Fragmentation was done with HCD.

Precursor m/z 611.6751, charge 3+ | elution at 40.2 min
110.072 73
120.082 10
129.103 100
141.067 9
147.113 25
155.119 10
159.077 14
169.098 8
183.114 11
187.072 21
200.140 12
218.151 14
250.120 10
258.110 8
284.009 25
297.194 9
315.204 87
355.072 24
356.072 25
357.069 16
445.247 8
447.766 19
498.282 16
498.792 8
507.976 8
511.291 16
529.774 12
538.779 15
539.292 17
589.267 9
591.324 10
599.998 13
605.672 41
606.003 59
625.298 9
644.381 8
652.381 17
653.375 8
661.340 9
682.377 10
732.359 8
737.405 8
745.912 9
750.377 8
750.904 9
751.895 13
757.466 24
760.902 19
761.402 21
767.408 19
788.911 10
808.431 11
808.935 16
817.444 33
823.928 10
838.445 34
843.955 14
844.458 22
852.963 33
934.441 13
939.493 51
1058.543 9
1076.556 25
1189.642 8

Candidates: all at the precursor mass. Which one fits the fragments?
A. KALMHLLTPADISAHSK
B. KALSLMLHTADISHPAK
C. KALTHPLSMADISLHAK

Selected: B, KALSLMLHTADISHPAK. For the b and y ions, the match counts are 6 for A, 21 for B and 8 for C.

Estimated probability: 99%
Peak assignments: 147.11 is y1, 218.15 is y2, 315.20 is y3, 539.29 is y5, 652.38 is y6, 767.41 is y7, 838.45 is y8, 939.49 is y9, 1076.56 is y10, 538.78 is y10^2, 1189.64 is y11, 760.90 is y14^2, 817.44 is y15^2, 852.96 is y16^2, 200.14 is b2, 644.38 is b6, 757.47 is b7, 447.77 is b8^2, 591.32 is b11^2, 808.43 is b15^2, 843.96 is b16^2, 129.10 is y1-18, 297.19 is y3-18, 750.38 is y7-17, 1058.54 is y10-18, 529.77 is y10-18^2, 751.90 is y14-18^2, 808.94 is y15-17^2, 183.11 is b2-17, 682.38 is b13-18^2, 750.90 is b14-18^2, 605.67 is parent-18^3, 606.00 is parent-17^3, 159.08 is internal AD-28, 169.10 is internal PA, 187.07 is internal AD, 445.25 is internal LSLM, 110.07 is H immonium, 761.40 is y14^2+i, 844.46 is b16^2+i